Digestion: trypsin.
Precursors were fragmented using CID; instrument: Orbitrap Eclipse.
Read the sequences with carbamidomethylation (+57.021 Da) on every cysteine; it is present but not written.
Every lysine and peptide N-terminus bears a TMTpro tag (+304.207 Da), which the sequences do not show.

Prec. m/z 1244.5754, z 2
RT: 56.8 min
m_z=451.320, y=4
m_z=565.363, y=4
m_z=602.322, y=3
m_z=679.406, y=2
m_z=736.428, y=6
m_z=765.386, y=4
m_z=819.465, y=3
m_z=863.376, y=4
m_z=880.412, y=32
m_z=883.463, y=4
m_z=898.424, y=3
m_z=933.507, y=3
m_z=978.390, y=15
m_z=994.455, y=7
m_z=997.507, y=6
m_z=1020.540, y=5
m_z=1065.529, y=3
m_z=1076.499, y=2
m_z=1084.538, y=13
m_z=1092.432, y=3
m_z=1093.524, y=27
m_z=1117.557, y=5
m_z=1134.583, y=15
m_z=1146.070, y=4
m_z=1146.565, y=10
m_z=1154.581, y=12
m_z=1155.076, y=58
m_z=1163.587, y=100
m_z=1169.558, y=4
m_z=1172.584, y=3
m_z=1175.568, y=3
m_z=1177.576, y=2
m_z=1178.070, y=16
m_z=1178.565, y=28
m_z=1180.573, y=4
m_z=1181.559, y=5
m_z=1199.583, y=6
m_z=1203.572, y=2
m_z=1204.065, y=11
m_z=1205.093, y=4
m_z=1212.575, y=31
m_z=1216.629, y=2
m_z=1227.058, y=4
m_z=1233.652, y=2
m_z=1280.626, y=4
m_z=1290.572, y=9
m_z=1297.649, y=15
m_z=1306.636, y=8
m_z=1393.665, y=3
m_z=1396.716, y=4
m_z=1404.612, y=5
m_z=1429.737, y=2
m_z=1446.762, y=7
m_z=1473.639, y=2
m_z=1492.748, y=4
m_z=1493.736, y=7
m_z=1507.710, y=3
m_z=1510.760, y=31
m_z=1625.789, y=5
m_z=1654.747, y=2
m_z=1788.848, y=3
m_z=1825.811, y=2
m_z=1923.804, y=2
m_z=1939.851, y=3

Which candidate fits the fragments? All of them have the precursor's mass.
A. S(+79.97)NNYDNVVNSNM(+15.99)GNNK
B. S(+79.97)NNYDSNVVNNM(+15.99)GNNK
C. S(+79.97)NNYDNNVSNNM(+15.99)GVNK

S(+79.97)NNYDNVVNSNM(+15.99)GNNK, option A. Matched b and y ions per candidate: 17 for A, 12 for B and 10 for C.

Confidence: 99%
Peak identities: {"451.320": "y1", "565.363": "y2", "679.406": "y3", "736.428": "y4", "883.463": "y5", "997.507": "y6", "1084.538": "y7", "1297.649": "y9", "1396.716": "y10", "1510.760": "y11", "1625.789": "y12", "1788.848": "y13", "978.390": "b5", "1092.432": "b6", "1290.572": "b8", "1404.612": "b9", "1923.804": "b14", "819.465": "y5-CH4SO", "933.507": "y6-CH4SO", "1020.540": "y7-CH4SO", "1134.583": "y8-CH4SO", "1180.573": "y8-H2O", "1181.559": "y8-NH3", "1233.652": "y9-CH4SO", "1280.626": "y9-NH3", "1446.762": "y11-CH4SO", "1492.748": "y11-H2O", "1493.736": "y11-NH3", "602.322": "b3-H3PO4", "765.386": "b4-H3PO4", "880.412": "b5-H3PO4", "994.455": "b6-H3PO4", "1093.524": "b7-H3PO4", "1306.636": "b9-H3PO4", "1393.665": "b10-H3PO4", "1473.639": "b10-H2O", "1507.710": "b11-H3PO4", "1654.747": "b12-H3PO4", "1825.811": "b14-H3PO4", "1939.851": "b15-H3PO4", "1212.575": "p-CH4SO++"}